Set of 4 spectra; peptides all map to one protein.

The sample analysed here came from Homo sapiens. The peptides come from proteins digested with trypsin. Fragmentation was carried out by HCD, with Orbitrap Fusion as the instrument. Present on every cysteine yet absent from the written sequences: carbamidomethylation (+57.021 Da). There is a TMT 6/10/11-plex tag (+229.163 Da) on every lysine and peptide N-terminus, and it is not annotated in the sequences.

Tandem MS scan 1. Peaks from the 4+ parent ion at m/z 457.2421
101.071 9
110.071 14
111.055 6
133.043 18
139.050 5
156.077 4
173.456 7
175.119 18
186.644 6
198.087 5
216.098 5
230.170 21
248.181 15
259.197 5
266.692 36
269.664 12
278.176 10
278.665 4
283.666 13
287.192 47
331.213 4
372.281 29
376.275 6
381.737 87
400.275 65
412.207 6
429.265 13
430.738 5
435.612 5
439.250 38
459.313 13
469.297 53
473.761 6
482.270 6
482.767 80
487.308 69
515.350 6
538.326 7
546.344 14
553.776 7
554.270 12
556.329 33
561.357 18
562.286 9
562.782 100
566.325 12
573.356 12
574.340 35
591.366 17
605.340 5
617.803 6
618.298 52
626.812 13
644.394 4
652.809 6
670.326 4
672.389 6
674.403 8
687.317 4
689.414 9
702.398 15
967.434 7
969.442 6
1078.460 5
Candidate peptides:
1) GLSSQCSN(deam)TEKR 98%
Annotated peaks:
ion	m/z
Imm-Q	101.071
Imm-C(cam)	133.043
y1	175.119
int(SQ-H2O)	198.087
int(SQ)	216.098
cleaved tag	230.170
a1	259.197
y2++	266.692
b1	287.192
y3++	331.213
a2	372.281
y4++	381.737
b2	400.275
y5-NH3++	430.738
y5++	439.250
a3	459.313
b3-H2O	469.297
y6-H2O++	473.761
y6++	482.767
b3	487.308
y2-NH3	515.350
a4	546.344
y7-H2O++	553.776
y7-NH3++	554.270
b4-H2O	556.329
y7++	562.782
b4	574.340
y8-H2O++	617.803
y8-NH3++	618.298
y8++	626.812
y3-NH3	644.394
y9++	670.326
a5	674.403
b5	702.398

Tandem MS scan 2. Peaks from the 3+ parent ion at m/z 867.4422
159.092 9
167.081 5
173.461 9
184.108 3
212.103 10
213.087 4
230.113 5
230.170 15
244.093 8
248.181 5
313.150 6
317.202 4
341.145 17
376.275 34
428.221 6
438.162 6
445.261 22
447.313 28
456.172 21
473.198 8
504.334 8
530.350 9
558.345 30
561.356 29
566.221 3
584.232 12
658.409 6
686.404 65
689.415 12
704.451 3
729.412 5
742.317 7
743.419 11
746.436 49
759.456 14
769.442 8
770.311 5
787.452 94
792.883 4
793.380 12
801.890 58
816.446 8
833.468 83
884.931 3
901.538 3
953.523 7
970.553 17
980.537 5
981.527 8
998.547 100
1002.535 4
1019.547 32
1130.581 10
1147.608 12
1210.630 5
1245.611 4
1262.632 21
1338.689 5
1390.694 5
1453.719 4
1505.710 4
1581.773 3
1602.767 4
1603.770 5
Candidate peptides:
1) SQIQTPNPN(deam)QDQWSGQNAK 98%
Annotated peaks:
ion	m/z
Imm-W	159.092
int(PN-CO)	184.108
int(PN)	212.103
int(PN(deam))	213.087
int(QT)	230.113
cleaved tag	230.170
int(N(deam)Q)	244.093
int(TPN)	313.150
b1	317.202
int(PN(deam)Q)	341.145
y1	376.275
b2	445.261
y2	447.313
int(PN(deam)QD)	456.172
a3	530.350
b3	558.345
y3	561.356
int(PN(deam)QDQ)	584.232
a4	658.409
b4	686.404
y4	689.415
y5-NH3	729.412
y5	746.436
a5	759.456
b5-H2O	769.442
int(PN(deam)QDQW)	770.311
b5	787.452
y12-H2O++	792.883
y12-NH3++	793.380
y12++	801.890
y6-NH3	816.446
y6	833.468
a7	970.553
b7-H2O	980.537
b7-NH3	981.527
b7	998.547
y7	1019.547
y8-NH3	1130.581
y8	1147.608
b9	1210.630
y9-NH3	1245.611
y9	1262.632
b10	1338.689
y10	1390.694
b11	1453.719
y11	1505.710
b12	1581.773
y12	1602.767
y12 isotope	1603.770

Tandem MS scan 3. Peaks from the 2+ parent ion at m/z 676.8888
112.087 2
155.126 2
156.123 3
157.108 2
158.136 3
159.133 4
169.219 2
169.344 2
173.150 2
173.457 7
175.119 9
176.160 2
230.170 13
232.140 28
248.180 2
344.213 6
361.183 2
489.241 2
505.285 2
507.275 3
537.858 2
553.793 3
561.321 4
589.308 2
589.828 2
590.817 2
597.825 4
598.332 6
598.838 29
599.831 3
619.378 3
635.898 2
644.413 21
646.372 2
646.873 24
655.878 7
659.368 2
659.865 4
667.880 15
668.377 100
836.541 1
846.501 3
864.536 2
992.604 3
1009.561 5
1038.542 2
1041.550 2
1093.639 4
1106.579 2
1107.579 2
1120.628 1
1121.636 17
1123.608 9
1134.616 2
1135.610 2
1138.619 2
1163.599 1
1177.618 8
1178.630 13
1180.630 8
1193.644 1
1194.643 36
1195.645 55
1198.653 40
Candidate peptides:
1) NYKQEGR 99%
Annotated peaks:
ion	m/z
Imm-R-NH3	112.087
y1-H2O	157.108
y1	175.119
cleaved tag	230.170
y2	232.140
b1	344.213
y3	361.183
y4	489.241
y6++	505.285
b2	507.275
b5++	561.321
b6++	589.828
p-H2O++	667.880
p-NH3++	668.377
a3	836.541
y5	846.501
b3	864.536
y6	1009.561
a5	1093.639
b5	1121.636

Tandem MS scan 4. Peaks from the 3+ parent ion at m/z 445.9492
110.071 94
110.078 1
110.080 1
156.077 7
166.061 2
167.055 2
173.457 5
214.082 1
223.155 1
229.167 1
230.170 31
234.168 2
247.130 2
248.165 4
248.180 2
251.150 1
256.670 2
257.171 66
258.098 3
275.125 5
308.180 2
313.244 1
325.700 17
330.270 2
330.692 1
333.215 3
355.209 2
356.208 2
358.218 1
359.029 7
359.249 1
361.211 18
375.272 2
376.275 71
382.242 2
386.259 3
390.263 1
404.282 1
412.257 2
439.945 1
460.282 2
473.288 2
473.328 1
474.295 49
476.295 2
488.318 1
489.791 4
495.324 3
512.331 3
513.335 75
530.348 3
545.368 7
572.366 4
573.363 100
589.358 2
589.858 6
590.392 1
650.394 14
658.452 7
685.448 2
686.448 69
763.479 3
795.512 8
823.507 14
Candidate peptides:
1) MIVIHHK 99%
Annotated peaks:
ion	m/z
Imm-H	110.071
int(IH-CO)	223.155
cleaved tag	230.170
int(HH-CO)	247.130
int(IH)	251.150
y2++	257.171
int(HH)	275.125
y3++	325.700
a1	333.215
y1-NH3	359.249
b1	361.211
y1	376.275
y4++	382.242
b5++	412.257
p-H2O+++	439.945
b2	474.295
y6++	488.318
y2-H2O	495.324
y2	513.335
a3	545.368
b3	573.363
y3	650.394
a4	658.452
b4	686.448
y4	763.479
a5	795.512
b5	823.507

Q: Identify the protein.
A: Semenogelin-2 (SEMG2, Q02383).

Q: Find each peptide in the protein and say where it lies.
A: NYKQEGR (108-114), MIVIHHK (125-131), GLSSQCSNTEKR (154-165), SQIQTPNPNQDQWSGQNAK (506-524).

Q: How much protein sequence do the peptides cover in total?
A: The peptides include 45 of the 582 residues of the protein (8%).